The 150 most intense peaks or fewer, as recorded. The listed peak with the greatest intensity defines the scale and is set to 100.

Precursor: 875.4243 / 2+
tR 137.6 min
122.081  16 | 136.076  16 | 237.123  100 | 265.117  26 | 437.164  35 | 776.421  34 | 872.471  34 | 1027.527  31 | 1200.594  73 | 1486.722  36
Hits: {"TYGDISSYSPGSFQIK": "90%"}
PTMs: none | Formula: C79H116N18O27 | Mass error: +4.7 ppm | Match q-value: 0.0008 | Source protein: phosphoglycerate dehydrogenase (THAPSDRAFT_25130, B8LCI4) | Observed mass: 1748.834 Da
Peak assignments: 776.421 is y7 | 1200.594 is y11 | 265.117 is b2 | 437.164 is b4 | 237.123 is a2 | 136.076 is immonium Y

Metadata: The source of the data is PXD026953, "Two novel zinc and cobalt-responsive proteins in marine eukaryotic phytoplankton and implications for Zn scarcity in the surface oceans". Experimental condition: organism: Thalassiosira pseudonana; strain: CCMP1335; material: whole cells; treatment: zinc added (no cobalt); time: log phase; medium: EDTA-buffered trace metal seawater medium. The digesting enzyme was trypsin. MS/MS acquired on Q Exactive.